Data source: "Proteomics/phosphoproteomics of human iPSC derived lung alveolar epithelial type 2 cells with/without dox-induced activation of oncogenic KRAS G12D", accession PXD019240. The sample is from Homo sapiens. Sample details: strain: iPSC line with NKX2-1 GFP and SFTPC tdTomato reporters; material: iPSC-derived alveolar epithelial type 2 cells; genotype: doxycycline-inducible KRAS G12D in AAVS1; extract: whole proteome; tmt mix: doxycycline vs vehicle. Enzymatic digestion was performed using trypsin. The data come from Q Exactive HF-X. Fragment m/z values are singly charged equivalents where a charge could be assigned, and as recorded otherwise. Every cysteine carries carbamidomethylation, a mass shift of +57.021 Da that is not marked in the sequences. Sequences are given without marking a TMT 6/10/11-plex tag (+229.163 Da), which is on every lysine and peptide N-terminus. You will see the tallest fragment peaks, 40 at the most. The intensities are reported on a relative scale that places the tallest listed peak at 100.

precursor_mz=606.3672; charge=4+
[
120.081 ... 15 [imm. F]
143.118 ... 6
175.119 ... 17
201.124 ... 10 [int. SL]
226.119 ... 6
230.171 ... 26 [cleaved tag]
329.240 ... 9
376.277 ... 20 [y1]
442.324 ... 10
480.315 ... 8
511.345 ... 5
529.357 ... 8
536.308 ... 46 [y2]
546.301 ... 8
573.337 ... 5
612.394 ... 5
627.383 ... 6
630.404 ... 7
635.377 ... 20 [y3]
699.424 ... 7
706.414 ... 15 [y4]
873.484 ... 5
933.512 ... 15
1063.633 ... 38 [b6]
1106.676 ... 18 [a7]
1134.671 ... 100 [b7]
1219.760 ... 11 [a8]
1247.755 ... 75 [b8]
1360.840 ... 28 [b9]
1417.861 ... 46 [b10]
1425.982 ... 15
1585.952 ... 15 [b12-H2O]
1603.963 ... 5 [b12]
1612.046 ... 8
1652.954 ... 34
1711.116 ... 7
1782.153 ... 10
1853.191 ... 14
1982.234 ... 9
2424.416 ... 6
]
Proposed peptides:
1. SKFGANAILGVSLAVCK, probability 0.99
Modified residues: only the fixed ones
Elemental formula: C101[13C]12H191N24[15N]3O28S
Mass error: +0.4 ppm
Explained intensity: 68%
Measured neutral mass: 2421.440 Da